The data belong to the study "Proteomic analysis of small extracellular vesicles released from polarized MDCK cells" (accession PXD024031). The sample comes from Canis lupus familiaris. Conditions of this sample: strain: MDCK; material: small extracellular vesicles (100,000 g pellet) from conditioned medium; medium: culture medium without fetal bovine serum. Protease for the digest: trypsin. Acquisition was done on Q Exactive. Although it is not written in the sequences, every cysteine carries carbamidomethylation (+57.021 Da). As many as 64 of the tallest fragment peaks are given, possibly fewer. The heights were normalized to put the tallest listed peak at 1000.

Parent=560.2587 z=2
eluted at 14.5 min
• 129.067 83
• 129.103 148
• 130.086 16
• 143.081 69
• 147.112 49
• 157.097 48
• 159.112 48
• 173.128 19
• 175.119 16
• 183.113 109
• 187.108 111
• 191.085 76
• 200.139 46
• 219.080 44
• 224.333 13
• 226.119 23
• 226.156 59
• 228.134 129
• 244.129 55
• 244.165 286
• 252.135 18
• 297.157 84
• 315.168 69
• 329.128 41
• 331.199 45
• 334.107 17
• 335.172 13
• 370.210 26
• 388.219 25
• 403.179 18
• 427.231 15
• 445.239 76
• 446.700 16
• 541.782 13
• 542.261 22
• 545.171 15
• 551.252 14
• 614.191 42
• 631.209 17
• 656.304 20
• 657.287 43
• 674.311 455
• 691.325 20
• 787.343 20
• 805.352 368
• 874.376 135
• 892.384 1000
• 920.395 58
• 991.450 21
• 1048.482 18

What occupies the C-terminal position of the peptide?
K, that is, lysine.

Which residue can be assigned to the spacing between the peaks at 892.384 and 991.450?
Gap: 99.066 | Match: valine (V) | Residue mass: 99.068

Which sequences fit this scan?
AGVSMDNGGSPK
Probability correct: 99%
Lower-ranked matches: -

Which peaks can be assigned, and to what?
b2 (129.07); y1-H2O (129.10); y1-NH3 (130.09); y1 (147.11); internal-GV (157.10); internal-VS-CO (159.11); internal-VS (187.11); internal-SM-CO (191.09); a3 (200.14); internal-SM (219.08); internal-GVS-H2O (226.12); y2-H2O (226.16); b3 (228.13); internal-GVS (244.13); y2 (244.17); b4-H2O (297.16); b4 (315.17); y3 (331.20); internal-SMD (334.11); y4-H2O (370.21); y4 (388.22); y8++ (403.18); y5-H2O (427.23); y5 (445.24); y9++ (446.70); y6-NH3 (542.26); precursor-H2O++ (551.25); y7-H2O (656.30); y7-NH3 (657.29); y7 (674.31); y8-H2O (787.34); y8 (805.35); y9-H2O (874.38); y9 (892.38); y10 (991.45); y11 (1048.48)

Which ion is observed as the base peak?
m/z 892.384 represents y9, namely the last 9 residues (SMDNGGSPK), charge 1+.